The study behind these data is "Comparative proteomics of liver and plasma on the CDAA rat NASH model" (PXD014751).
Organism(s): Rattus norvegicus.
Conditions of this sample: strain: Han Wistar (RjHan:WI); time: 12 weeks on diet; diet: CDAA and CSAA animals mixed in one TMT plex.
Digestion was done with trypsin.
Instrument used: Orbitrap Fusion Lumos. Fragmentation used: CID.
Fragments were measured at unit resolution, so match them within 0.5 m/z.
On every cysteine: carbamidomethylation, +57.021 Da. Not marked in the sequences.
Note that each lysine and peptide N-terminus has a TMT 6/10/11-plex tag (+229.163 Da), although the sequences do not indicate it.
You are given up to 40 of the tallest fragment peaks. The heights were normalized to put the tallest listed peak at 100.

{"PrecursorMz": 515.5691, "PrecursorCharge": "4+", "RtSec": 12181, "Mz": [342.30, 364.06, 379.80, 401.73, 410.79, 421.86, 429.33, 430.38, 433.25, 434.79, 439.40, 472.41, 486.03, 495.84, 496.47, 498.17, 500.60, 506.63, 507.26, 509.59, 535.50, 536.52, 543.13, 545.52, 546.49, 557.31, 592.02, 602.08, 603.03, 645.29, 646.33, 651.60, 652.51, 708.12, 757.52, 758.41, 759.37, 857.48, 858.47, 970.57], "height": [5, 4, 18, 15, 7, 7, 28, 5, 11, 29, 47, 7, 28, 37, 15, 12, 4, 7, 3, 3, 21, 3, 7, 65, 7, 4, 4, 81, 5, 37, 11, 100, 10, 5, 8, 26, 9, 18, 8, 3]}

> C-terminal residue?
Lysine (K)

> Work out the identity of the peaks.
{"342.30": "y4++", "379.80": "b5++", "401.73": "y9+++ or y5-H2O++", "410.79": "y5++", "429.33": "b6++", "433.25": "y2", "434.79": "y10+++", "439.40": "y6++", "486.03": "b7++", "495.84": "y7++", "535.50": "b8++", "545.52": "y8++", "592.02": "b9++", "602.08": "y9++", "645.29": "b4", "646.33": "b4 M+1", "651.60": "y10++", "708.12": "y11++", "757.52": "b12++", "758.41": "b5", "759.37": "b5 M+1", "857.48": "b6", "858.47": "b6 M+1", "970.57": "b7"}

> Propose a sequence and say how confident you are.
1. LGNMIVIVLGHHLGK (prob. 99%)

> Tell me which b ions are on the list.
b4, b5, b6, b7, b8, b9 and b12.

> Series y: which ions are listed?
y2, y4, y5, y6, y7, y8, y9, y10 and y11.

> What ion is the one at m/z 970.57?
Peak at m/z 970.57, assigned b7: the first 7 residues (LGNMIVI), charge 1+.